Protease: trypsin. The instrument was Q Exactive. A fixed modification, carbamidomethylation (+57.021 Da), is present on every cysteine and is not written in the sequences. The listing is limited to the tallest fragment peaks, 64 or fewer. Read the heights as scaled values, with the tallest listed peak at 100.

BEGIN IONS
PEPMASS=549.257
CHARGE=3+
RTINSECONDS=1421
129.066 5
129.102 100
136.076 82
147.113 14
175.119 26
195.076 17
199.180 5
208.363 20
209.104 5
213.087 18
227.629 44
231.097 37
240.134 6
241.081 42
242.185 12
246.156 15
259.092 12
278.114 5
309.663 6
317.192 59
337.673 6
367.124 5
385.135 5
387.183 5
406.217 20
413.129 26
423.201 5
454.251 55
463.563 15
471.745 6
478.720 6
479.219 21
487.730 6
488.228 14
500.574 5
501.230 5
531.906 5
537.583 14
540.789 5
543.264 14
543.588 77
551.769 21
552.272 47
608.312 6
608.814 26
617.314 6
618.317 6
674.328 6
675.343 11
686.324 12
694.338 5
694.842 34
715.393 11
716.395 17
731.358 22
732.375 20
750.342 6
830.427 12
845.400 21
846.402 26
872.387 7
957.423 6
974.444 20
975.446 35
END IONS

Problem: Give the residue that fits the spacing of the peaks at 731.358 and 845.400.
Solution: The residue matching the gap of 114.042 is asparagine (N), residue mass 114.043.

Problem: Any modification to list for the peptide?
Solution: Modifications to report: none.

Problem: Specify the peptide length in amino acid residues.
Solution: The peptide has 15 residues.

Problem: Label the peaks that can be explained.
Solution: 175.119 y1 +R, 246.156 y2 +A, 317.192 y3 +A, 454.251 y4 +H, 227.629 y4²⁺, 617.314 y5 +Y, 337.673 y6²⁺ +G, 731.358 y7 +G, 845.400 y8 +N, 423.201 y8²⁺, 974.444 y9 +E, 487.730 y9²⁺, 551.769 y10²⁺ +K, 608.312 y11²⁺ +L, 694.338 y13²⁺ +GD, 259.092 b2 +EE, 957.423 y9-NH3, 478.720 y9-H2O²⁺, 750.342 y14-NH3²⁺, 241.081 b2-H2O, 413.129 b4-H2O, 231.097 a2, 209.104 internal-HA, 242.185 internal-LK, 278.114 internal-GGY, 136.076 imm. Y

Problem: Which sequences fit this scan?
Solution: EEGDLKENGGYHAAR (very high, 99%)

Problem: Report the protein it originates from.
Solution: Transcription elongation factor GreA (greA, A0A9R0P5M4), residues 43 to 57.

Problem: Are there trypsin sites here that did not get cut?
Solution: No cut occurred after K6, so the count is 1.